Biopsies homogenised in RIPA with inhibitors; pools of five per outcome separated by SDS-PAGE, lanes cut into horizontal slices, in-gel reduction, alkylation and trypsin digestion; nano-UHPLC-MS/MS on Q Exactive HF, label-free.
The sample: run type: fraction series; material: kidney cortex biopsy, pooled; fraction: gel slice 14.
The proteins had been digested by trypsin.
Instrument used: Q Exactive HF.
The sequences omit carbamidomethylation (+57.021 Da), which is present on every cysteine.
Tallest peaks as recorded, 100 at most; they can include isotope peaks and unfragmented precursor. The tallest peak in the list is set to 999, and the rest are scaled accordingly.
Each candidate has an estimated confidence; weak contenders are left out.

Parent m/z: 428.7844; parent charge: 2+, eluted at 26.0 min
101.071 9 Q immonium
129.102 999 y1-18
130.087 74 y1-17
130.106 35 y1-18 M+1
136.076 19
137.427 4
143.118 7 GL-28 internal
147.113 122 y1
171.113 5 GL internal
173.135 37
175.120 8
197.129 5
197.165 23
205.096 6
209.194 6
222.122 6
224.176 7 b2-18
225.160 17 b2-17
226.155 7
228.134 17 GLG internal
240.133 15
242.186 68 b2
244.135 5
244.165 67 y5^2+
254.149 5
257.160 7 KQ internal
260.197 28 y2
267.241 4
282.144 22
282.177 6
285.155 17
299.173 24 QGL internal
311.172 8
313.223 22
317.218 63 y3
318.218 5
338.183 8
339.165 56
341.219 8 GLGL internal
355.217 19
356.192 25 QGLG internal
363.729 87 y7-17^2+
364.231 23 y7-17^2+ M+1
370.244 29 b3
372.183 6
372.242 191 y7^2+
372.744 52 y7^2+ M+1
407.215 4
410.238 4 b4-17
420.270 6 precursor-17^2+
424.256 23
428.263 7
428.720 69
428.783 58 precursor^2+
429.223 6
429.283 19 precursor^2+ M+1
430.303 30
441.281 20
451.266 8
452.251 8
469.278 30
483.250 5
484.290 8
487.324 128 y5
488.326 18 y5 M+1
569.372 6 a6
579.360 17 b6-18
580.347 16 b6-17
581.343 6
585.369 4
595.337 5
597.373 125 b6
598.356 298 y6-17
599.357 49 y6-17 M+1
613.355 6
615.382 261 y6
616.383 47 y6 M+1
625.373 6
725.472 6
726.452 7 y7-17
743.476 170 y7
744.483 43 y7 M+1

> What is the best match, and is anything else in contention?
IKQGLGLK
Probability correct: 0.85
Could also be: none in contention

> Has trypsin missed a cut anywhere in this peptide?
Count: 1. Location: after K2.